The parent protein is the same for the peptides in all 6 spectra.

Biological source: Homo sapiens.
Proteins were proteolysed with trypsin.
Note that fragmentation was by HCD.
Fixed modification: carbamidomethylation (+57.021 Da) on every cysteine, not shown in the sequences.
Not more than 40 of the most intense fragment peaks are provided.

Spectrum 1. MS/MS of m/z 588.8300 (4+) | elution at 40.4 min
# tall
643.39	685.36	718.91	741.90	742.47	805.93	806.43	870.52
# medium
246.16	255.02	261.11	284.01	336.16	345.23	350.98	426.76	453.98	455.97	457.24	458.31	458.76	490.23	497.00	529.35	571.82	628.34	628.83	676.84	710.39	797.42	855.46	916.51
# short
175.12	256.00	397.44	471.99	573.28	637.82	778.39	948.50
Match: KKSVVESSAPGANNLQVNALVAR
ID confidence: 99%
Lower-ranked matches: none
Fragment annotation:
| m/z | ion |
|---|---|
| 685.36 | b14(2+) |
| 643.39 | y6 |
| 870.52 | y8 |
| 806.43 | b16(2+) iso1 |
| 805.93 | b16(2+) |
| 718.91 | y14(2+) |
| 741.90 | b15(2+) |
| 458.31 | y4 |
| 345.23 | y3 |
| 529.35 | y5 |
| 628.34 | b13(2+) |
| 916.51 | b9 |
| 458.76 | b9(2+) |
| 710.39 | y14-NH3(2+) |
| 246.16 | y2 |
| 855.46 | b17(2+) |
| 676.84 | b14-NH3(2+) |
| 797.42 | b16-NH3(2+) |
| 457.24 | b14(3+) |
| 175.12 | y1 |

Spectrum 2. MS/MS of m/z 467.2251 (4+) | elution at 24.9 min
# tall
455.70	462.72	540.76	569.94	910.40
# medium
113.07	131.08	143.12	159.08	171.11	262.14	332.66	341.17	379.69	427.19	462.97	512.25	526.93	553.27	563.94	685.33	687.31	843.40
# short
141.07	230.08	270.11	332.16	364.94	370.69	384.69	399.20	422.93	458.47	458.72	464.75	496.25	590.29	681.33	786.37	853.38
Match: GTENREVGIGGDQGPHDK
ID confidence: 99%
Lower-ranked matches: none
Fragment annotation:
| m/z | ion |
|---|---|
| 455.70 | y9(2+) |
| 540.76 | y11(2+) |
| 569.94 | y16(3+) |
| 462.72 | precursor-H2O(4+) |
| 910.40 | y9 |
| 462.97 | precursor-NH3(4+) |
| 143.12 | GI-CO internal |
| 159.08 | b2 |
| 131.08 | a2 |
| 843.40 | b8 |
| 526.93 | y15(3+) |
| 553.27 | y5 |
| 687.31 | b6 |
| 332.66 | y6-NH3(2+) |
| 512.25 | y10(2+) |
| 262.14 | y2 |
| 341.17 | y6(2+) |
| 427.19 | y8(2+) |
| 171.11 | GI internal |
| 786.37 | b7 |
| 496.25 | y4 |
| 384.69 | b7-H2O(2+) |
| 141.07 | b2-H2O |
| 332.16 | y6-H2O(2+) |
| 230.08 | GGD internal |
| 853.38 | y8 |
| 399.20 | y3 |
| 681.33 | y6 |
| 590.29 | y12(2+) |
| 270.11 | b3-H2O |

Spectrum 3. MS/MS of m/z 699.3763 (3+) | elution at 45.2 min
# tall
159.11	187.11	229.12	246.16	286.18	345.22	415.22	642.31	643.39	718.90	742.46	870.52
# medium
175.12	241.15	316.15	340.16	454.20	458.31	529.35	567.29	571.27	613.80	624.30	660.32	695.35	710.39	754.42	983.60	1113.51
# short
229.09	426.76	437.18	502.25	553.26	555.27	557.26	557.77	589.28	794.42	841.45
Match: SVVESSAPGANNLQVNALVAR
ID confidence: 99%
Lower-ranked matches: none
Fragment annotation:
| m/z | ion |
|---|---|
| 718.90 | y14(2+) |
| 742.46 | y7 |
| 870.52 | y8 |
| 187.11 | b2 |
| 643.39 | y6 |
| 159.11 | a2 |
| 642.31 | b7-H2O |
| 286.18 | b3 |
| 246.16 | y2 |
| 229.12 | VE internal |
| 415.22 | b4 |
| 345.22 | y3 |
| 458.31 | y4 |
| 710.39 | y14-NH3(2+) |
| 454.20 | PGANN internal |
| 529.35 | y5 |
| 567.29 | PGANNL internal |
| 660.32 | b7 |
| 175.12 | y1 |
| 754.42 | y15(2+) |
| 340.16 | PGAN internal |
| 316.15 | VES internal |
| 571.27 | b6-H2O |
| 1113.51 | b12 |
| 983.60 | y9 |
| 589.28 | b6 |
| 229.09 | NN internal |
| 841.45 | y17(2+) |
| 502.25 | b5 |

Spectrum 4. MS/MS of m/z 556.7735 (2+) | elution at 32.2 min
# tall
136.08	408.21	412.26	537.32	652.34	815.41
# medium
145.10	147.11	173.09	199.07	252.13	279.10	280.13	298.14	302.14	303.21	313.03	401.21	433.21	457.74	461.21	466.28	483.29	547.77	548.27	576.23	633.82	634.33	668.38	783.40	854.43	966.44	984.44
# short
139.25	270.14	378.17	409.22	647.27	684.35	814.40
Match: (-17.03)-QSVYDAYRK
ID confidence: 99%
Lower-ranked matches: none
Fragment annotation:
| m/z | ion |
|---|---|
| 652.34 | y5 |
| 537.32 | y4 |
| 136.08 | imm(Y) |
| 408.21 | y6(2+) |
| 815.41 | y6 |
| 466.28 | y3 |
| 576.23 | b5 |
| 547.77 | precursor-H2O(2+) |
| 279.10 | YD internal |
| 433.21 | a4 |
| 461.21 | b4 |
| 147.11 | y1 |
| 298.14 | b3 |
| 303.21 | y2 |
| 457.74 | y7(2+) |
| 966.44 | b8 |
| 280.13 | b3-H2O |
| 634.33 | y5-H2O |
| 548.27 | precursor-NH3(2+) |
| 199.07 | b2 |
| 647.27 | b6 |
| 378.17 | VYD internal |
| 270.14 | a3 |

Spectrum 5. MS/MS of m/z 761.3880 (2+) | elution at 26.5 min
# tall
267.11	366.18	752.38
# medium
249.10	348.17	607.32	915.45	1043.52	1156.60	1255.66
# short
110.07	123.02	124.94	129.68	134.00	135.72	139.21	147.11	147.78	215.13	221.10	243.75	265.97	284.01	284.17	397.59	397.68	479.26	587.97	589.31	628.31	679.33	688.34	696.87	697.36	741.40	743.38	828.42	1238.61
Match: EHVLQSSLSQEHK
ID confidence: 99%
Lower-ranked matches: none
Fragment annotation:
| m/z | ion |
|---|---|
| 752.38 | precursor-H2O(2+) |
| 366.18 | b3 |
| 267.11 | b2 |
| 1156.60 | y10 |
| 915.45 | y8 |
| 1043.52 | y9 |
| 1255.66 | y11 |
| 249.10 | b2-H2O |
| 348.17 | b3-H2O |
| 607.32 | b5 |
| 479.26 | b4 |
| 284.17 | y2 |
| 628.31 | y5 |
| 688.34 | b12(2+) |
| 696.87 | y12(2+) |
| 1238.61 | b11 |
| 828.42 | y7 |
| 679.33 | b12-H2O(2+) |
| 589.31 | b5-H2O |
| 741.40 | y6 |
| 110.07 | imm(H) |
| 147.11 | y1 |

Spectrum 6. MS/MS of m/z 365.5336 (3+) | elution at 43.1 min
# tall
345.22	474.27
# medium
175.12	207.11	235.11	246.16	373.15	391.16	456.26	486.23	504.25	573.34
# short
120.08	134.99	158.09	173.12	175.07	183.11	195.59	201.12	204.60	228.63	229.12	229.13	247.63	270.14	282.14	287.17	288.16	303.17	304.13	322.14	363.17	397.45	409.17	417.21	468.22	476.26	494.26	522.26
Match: SFSSIVEVAR
ID confidence: 99%
Lower-ranked matches: none
Fragment annotation:
| m/z | ion |
|---|---|
| 474.27 | y4 |
| 345.22 | y3 |
| 207.11 | a2 |
| 573.34 | y5 |
| 391.16 | b4-H2O |
| 246.16 | y2 |
| 504.25 | b5-H2O |
| 175.12 | y1 |
| 235.11 | b2 |
| 456.26 | y4-H2O |
| 494.26 | a5 |
| 270.14 | SSI-H2O internal |
| 201.12 | SI internal |
| 522.26 | b5 |
| 322.14 | b3 |
| 120.08 | imm(F) |
| 304.13 | b3-H2O |
| 183.11 | SI-H2O internal |
| 287.17 | y5(2+) |
| 409.17 | b4 |
| 229.12 | VE internal |
| 173.12 | y3(2+) |
| 158.09 | y1-NH3 |
| 288.16 | SSI internal |
| 228.63 | y4-H2O(2+) |
| 175.07 | SS internal |

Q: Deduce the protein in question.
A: DNA-binding protein RFX5 (RFX5, P48382).

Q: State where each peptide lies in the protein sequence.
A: QSVYDAYRK (111-119), SFSSIVEVAR (219-228), KKSVVESSAPGANNLQVNALVAR (306-328), SVVESSAPGANNLQVNALVAR (308-328), GTENREVGIGGDQGPHDK (411-428), EHVLQSSLSQEHK (597-609).

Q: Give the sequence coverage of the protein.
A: The sequence coverage is 73 of 616 residues, equal to 12%.